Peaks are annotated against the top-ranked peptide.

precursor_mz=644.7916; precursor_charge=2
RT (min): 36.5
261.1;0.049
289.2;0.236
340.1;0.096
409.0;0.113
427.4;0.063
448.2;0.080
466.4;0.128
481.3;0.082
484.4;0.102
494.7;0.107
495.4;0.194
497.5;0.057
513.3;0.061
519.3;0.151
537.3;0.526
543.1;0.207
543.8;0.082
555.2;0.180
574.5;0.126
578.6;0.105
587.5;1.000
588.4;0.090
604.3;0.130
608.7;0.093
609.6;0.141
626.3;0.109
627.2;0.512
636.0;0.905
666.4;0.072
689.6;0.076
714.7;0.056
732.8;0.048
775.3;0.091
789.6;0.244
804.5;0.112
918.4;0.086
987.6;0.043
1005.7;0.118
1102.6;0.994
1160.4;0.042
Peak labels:
261.1	y2 +NK
574.5	y5 +ANK
689.6	y6 +D
804.5	y7 +D
918.4	y8 +N
1005.7	y9 +S
1102.6	y10 +P
587.5	y11^2+ +A
987.6	y9-H2O
543.1	y10-H2O^2+
636.0	precursor-H2O^2+
Candidate: DAPSNDDANKNK (0.99)
Theoretical neutral mass: 1287.5691 Da
Precursor mass error: -0.4 ppm
Intensity explained: 48%
Cleavages seen: 8 of 11
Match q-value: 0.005
Source protein: Uncharacterized protein (TNCV_844411, A0A8X7BLG6)
Location: 1172-1183
Protein's organism: Trichonephila clavipes
Precursor neutral mass: 1287.569 Da

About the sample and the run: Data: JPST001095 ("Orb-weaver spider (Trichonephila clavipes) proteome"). The biological source of the sample is Trichonephila clavipes. Recorded for this sample: material: dragline silk. Protease: trypsin. Instrument = LTQ Orbitrap. Expect fragment mass errors of up to 0.5 m/z.